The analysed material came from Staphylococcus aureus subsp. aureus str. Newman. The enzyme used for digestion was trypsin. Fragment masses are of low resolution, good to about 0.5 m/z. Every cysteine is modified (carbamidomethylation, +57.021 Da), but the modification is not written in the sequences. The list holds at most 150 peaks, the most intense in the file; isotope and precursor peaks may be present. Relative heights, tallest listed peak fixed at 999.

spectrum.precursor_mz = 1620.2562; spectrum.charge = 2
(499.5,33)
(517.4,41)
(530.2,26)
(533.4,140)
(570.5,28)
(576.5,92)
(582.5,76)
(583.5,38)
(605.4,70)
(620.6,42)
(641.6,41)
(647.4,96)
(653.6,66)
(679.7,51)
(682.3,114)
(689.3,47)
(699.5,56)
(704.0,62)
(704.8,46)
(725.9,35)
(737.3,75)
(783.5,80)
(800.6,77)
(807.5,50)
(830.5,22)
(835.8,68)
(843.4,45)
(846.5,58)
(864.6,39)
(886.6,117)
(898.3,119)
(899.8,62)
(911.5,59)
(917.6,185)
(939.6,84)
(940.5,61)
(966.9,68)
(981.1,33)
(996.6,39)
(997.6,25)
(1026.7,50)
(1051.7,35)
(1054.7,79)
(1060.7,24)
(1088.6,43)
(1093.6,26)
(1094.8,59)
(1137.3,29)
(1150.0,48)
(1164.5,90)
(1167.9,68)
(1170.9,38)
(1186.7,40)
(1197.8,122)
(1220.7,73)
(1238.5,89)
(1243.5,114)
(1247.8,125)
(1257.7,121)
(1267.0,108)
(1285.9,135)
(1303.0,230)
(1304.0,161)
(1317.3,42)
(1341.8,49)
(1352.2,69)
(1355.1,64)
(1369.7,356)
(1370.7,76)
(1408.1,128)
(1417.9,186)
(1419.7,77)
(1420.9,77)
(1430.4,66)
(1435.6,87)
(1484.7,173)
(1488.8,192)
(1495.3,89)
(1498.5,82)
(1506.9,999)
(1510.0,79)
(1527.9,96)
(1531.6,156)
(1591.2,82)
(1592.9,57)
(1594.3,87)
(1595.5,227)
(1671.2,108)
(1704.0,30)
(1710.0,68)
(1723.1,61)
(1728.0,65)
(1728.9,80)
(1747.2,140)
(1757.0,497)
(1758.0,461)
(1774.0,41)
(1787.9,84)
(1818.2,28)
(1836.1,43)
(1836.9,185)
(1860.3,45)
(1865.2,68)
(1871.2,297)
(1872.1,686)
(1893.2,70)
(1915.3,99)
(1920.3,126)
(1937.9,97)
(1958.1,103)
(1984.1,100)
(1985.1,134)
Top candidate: GDEQYIFGDCAINPELDSQGLAEIAVESAK
Assignment confidence: strong
Chemical formula: C139H215N35O52S
Mass error: +0.1 ppm
Explained intensity: 25%
Taxon: Staphylococcus aureus
Fragment ions:
533.4	y5
699.5	y7-H2O
830.5	y16^2
846.5	y8
917.6	y9
1197.8	y12-H2O
1238.5	b11-H2O
1341.8	a12
1369.7	b12
1370.7	b12 M+1
1417.9	y14
1757.0	y17
1758.0	y17 M+1
1871.2	y18
1937.9	b17
1984.1	y19
1985.1	y19 M+1